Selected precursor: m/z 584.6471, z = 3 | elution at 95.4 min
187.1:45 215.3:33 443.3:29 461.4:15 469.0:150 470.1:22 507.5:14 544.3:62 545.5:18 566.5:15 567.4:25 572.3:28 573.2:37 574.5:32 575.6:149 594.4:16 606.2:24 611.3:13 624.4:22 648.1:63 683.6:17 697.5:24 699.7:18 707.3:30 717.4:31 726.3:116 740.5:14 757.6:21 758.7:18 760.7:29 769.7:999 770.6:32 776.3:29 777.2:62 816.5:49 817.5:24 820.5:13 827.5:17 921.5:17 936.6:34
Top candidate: DVSGVDLLINNHQSLK
Confidence in the match: 90%
Other possibilities: none
Monoisotopic mass: 1750.9214 Da | Error: -1.1 ppm | Intensity explained: 60% | Precursor neutral mass: 1750.919 Da | Residues whose order the peaks leave open: D1-V2, S3-G4, L7-N10, N11-K16
Ions assigned: 726.3 = y6; 648.1 = y11++; 697.5 = y12++; 769.7 = y14++; 573.2 = b6; 469.0 = y8-NH3++; 187.1 = a2

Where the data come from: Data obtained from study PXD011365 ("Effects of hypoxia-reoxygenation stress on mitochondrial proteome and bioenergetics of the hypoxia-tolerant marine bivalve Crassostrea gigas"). Biological source: Magallana gigas. Sample conditions: material: gill mitochondria; extract: phosphoprotein-enriched mitochondrial proteins. The sample was digested using trypsin. Fragmentation technique: CID. Expect fragment mass errors of up to 0.5 m/z.